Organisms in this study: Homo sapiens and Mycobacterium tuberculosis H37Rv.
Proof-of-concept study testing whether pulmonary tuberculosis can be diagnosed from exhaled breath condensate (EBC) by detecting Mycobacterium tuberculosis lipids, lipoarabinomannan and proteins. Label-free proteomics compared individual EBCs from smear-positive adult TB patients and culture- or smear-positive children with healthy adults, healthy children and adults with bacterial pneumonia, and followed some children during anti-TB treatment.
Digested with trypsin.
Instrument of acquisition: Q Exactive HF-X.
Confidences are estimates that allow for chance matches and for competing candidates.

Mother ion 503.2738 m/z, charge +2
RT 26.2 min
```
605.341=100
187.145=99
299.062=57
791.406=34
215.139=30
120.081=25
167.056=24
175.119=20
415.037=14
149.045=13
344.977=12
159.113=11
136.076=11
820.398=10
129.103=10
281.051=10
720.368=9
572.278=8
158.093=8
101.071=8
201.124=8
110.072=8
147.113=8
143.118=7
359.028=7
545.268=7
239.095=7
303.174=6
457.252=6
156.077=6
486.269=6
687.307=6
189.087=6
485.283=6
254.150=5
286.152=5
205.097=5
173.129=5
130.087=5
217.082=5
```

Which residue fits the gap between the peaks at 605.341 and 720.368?
The distance between the peaks is 115.027, which fits the residue mass of aspartate (D), 115.027.

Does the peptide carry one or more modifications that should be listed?
No.

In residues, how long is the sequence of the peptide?
The peptide has 9 residues.

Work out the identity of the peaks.
175.119 = y1 | 605.341 = y5 | 303.174 = y5²⁺ | 720.368 = y6 | 791.406 = y7 | 215.139 = b2 | 158.093 = y1-NH3 | 187.145 = a2 | 136.076 = imm. Y

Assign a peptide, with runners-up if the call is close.
1. TLADPAYVR | firm, 98%

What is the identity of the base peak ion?
The identity of the m/z 605.341 peak is y5: the last 5 residues (PAYVR), charge 1+.

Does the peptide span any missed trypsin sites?
Zero missed sites.

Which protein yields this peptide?
Phenolphthiocerol/phthiocerol polyketide synthase subunit E (ppsE, P9WQE1, Mycobacterium tuberculosis), residues 54 to 62.